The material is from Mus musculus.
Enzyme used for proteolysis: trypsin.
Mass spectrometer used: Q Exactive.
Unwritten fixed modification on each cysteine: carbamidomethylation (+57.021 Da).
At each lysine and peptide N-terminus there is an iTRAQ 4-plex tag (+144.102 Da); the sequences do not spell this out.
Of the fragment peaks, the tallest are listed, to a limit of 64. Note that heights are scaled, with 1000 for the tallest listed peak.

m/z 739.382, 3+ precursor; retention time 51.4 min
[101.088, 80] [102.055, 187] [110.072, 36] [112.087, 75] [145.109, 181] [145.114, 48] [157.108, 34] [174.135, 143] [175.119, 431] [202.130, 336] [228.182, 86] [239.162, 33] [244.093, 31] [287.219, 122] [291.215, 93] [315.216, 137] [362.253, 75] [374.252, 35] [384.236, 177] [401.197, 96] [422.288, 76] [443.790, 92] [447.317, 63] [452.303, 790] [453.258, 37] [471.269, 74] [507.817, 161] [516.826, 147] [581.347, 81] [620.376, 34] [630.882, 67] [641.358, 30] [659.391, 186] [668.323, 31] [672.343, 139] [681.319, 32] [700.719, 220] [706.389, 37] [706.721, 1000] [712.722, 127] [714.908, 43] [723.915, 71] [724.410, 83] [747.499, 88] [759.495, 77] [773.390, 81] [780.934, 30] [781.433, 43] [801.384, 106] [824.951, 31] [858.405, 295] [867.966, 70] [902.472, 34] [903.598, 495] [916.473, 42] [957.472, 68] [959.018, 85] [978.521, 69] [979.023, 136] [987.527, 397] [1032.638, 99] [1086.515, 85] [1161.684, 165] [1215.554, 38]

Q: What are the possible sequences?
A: GIS(+79.97)SSNEGVEEPSKKR (very likely, 95%)

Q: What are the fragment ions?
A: parent-H3PO4(3+) (706.721), y5(2+) (452.303), y5 (903.598), y1 (175.119), b1 (202.130), b8-H3PO4 (858.405), immonium E (102.055), y9(2+) (659.391), intact tag (145.109), b3-H3PO4 (384.236), y7 (1161.684), y6-H2O(2+) (507.817), y6(2+) (516.826), a1 (174.135), b6-H3PO4 (672.343), b2 (315.216), a2 (287.219), b7-H3PO4 (801.384), y6 (1032.638), y5-NH3(2+) (443.790), b10-H3PO4 (1086.515), y15-H3PO4(2+) (959.018), y7(2+) (581.347), immonium R-NH3 (112.087), b4-H3PO4 (471.269), y10(2+) (723.915), y13(2+) (867.966), b9-H3PO4 (957.472), y8(2+) (630.882), y2 (447.317), y11(2+) iso1 (781.433), y10-H2O(2+) (714.908), b11-H3PO4 (1215.554), y1-H2O (157.108), y14-H3PO4(2+) (902.472), NE internal (244.093), y11(2+) (780.934)